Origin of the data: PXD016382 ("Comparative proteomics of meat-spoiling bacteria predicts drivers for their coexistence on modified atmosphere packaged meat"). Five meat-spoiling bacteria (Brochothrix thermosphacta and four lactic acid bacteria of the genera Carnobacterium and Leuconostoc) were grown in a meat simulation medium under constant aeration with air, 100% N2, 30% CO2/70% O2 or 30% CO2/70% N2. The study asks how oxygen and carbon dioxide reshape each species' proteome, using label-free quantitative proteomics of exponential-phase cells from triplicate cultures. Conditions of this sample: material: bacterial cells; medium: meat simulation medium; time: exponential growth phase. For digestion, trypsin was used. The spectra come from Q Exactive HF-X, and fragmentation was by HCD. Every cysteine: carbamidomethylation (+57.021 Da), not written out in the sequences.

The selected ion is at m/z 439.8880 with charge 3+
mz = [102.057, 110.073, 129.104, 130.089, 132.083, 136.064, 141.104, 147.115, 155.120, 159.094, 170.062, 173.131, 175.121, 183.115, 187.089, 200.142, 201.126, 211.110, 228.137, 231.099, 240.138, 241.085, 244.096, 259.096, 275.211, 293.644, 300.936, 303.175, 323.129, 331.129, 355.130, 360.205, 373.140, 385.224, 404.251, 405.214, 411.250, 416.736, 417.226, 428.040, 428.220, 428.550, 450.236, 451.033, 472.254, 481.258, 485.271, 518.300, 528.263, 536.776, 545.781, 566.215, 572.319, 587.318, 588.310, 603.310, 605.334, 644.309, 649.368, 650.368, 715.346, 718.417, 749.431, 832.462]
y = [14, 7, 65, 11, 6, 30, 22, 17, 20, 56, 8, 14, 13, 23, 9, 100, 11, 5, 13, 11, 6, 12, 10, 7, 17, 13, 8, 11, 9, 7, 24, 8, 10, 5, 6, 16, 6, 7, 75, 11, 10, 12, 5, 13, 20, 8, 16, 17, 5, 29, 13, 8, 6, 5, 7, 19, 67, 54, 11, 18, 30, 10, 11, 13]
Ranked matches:
#1 REVSGDAWGQGR, 99%
Elemental formula: C54H84N20O19 | Precursor mass error: +15.2 ppm | Matched intensity: 28% | Cleavages seen: 7 of 11
Matched peaks:
417.23  y4
159.09  immonium W
644.31  b6
715.35  b7
472.25  b4
603.31  y5
102.06  immonium E
293.64  y5-NH3 2+
175.12  y1
244.10  int(GDA)
360.21  y3
331.13  int(SGDA)
385.22  b3
Likely interfering peptide: NIEENISNEKK, 3+, precursor 439.90. Ions: y1 147.12, b2 228.14, y2 275.21, y4 518.30, y5 605.33, y6 718.42, y7 832.46